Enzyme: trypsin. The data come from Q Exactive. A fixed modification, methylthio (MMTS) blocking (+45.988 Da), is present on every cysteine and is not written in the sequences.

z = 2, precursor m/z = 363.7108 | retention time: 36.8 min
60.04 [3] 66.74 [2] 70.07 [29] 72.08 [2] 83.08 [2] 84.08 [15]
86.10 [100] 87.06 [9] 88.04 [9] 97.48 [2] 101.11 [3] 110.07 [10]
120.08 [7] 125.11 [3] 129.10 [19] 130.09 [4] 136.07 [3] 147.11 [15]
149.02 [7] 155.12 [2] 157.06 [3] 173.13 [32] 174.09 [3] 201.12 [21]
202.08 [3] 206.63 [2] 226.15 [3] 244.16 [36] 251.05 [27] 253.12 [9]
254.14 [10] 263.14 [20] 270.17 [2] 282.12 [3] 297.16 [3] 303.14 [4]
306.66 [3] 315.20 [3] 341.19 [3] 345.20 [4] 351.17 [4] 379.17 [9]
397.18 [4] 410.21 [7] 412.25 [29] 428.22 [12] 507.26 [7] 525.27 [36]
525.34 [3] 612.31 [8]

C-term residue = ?
K (lysine).

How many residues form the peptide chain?
It has 7 residues.

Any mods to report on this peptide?
No, none to report.

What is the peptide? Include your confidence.
NSIPAPK (prob. 98%)

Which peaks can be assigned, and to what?
| m/z | ion |
|---|---|
| 60.04 | imm S |
| 70.07 | imm P |
| 84.08 | imm K-NH3 |
| 86.10 | imm L/I |
| 87.06 | a1 |
| 101.11 | imm K |
| 129.10 | y1-H2O |
| 130.09 | y1-NH3 |
| 147.11 | y1 |
| 173.13 | internal SI-CO |
| 174.09 | a2 |
| 201.12 | internal SI |
| 202.08 | b2 |
| 206.63 | y4++ |
| 226.15 | y2-H2O |
| 244.16 | y2 |
| 297.16 | b3-H2O |
| 315.20 | y3 |
| 412.25 | y4 |
| 525.34 | y5 |

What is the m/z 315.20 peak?
That peak, m/z 315.20, is y3: the last 3 residues (APK), charge 1+.

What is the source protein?
Actin-binding protein (ABP1, P15891), residues 480 to 486.